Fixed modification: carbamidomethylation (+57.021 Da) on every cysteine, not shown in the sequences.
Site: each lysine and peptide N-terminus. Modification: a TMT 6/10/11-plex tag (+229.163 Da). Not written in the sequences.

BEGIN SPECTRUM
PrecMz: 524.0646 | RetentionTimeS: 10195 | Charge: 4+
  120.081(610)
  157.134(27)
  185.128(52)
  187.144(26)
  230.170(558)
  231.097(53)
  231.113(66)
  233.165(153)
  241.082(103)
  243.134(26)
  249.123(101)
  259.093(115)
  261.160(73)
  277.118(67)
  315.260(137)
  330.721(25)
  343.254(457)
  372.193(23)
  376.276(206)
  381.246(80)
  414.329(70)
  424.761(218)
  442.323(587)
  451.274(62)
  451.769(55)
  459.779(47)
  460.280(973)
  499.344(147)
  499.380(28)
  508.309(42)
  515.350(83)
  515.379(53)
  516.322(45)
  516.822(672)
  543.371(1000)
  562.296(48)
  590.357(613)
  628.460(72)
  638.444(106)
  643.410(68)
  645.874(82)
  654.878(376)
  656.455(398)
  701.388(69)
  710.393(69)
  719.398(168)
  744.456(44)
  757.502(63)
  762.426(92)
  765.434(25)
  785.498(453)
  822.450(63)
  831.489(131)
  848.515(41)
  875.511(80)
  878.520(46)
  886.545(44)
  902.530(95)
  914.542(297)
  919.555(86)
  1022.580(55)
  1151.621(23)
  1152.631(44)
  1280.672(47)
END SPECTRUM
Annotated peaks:
- y1 +K, 376.28
- y3^2 +QR, 330.72
- y4^2 +T, 381.25
- y5 +S, 848.52
- y5^2, 424.76
- y6 +A, 919.56
- y6^2, 460.28
- y7^2 +L, 516.82
- y8^2 +F, 590.36
- y9^2 +E, 654.88
- y10^2 +E, 719.40
- b1 +L, 343.25
- b2 +V, 442.32
- b3 +T, 543.37
- b4 +L, 656.46
- b5 +E, 785.50
- b6 +E, 914.54
- y2-17, 515.35
- y3-17, 643.41
- y4-17, 744.46
- y5-17, 831.49
- y6-17, 902.53
- y6-18^2, 451.27
- y6-17^2, 451.77
- y7-17^2, 508.31
- y9-18^2, 645.87
- y10-18^2, 710.39
- b4-18, 638.44
- a1, 315.26
- a2, 414.33
- a3, 515.38
- a4, 628.46
- a5, 757.50
- a6, 886.55
- internal LA-28, 157.13
- internal LA, 185.13
- internal EE-28, 231.10
- internal FL-28, 233.17
- internal EE-18, 241.08
- internal LE, 243.13
- internal EF-28, 249.12
- internal EE, 259.09
- internal FL, 261.16
- internal EF, 277.12
- imm F, 120.08
- cleaved tag, 230.17
Shortlist: {"LVTLEEFLASTQRK": 0.99}
Mods: only the fixed ones; Molecular formula: C89[13C]8H163N21[15N]2O27; Mass error: -0.2 ppm; Backbone bonds with an ion: 12 of 13; Protein match: Nucleobindin-1 (NUCB1, Q02818); Protein positions: 311-324; Precursor neutral mass: 2092.229 Da; Stretches of unproven order: Q12-R13

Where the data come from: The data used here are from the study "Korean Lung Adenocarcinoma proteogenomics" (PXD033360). The sample was sourced from Homo sapiens. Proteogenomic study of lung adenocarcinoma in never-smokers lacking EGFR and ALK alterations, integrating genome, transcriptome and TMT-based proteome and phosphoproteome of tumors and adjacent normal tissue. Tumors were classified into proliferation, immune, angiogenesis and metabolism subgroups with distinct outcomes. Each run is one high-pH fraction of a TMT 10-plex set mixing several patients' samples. Recorded for this sample: material: lung tissue; clinical group: never-smoker lung adenocarcinoma without EGFR or ALK alteration; extract: tryptic peptides, high-pH reversed-phase fraction, global proteome; fraction: 2. The enzyme used for digestion was trypsin. Mass spectrometer Q Exactive, fragmentation HCD.